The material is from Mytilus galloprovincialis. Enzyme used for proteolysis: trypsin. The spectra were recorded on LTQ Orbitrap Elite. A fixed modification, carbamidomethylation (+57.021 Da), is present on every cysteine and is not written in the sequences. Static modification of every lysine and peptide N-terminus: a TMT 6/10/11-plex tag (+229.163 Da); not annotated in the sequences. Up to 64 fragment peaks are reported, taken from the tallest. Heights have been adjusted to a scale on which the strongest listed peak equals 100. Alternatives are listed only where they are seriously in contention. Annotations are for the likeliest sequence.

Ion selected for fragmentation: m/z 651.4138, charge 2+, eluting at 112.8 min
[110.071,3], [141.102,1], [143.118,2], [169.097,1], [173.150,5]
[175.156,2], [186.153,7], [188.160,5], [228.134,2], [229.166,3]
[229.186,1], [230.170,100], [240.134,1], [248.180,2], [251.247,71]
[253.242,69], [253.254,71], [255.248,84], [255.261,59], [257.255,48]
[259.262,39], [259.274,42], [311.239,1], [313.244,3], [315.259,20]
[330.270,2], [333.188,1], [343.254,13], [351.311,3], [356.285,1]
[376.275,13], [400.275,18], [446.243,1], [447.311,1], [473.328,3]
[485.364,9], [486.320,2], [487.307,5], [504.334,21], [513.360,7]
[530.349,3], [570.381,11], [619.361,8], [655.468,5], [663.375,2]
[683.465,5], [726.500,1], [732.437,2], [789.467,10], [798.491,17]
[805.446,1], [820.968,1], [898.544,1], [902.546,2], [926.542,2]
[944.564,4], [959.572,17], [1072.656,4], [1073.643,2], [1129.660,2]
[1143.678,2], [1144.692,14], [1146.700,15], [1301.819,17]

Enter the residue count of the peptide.
Peptide length = 8 residues.

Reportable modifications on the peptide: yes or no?
None.

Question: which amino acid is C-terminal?
The residue is lysine (K).

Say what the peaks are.
376.275 [y1+ +K], 504.334 [y2+ +Q], 619.361 [y3+ +D], 789.467 [y5+ +GL], 902.546 [y6+ +L], 959.572 [y7+ +G], 343.254 [b1+ +I], 400.275 [b2+ +G], 513.360 [b3+ +L], 570.381 [b4+ +G], 683.465 [b5+ +L], 798.491 [b6+ +D], 926.542 [b7+ +Q], 486.320 [y2-H2O+], 487.307 [y2-NH3+], 315.259 [a1+], 485.364 [a3+], 655.468 [a5+], 1301.819 [p+], 228.134 [int GLG], 230.170 [cleaved tag]

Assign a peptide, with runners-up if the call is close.
IGLGLDQK 0.99

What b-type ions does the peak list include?
b1, b2, b3, b4, b5, b6 and b7.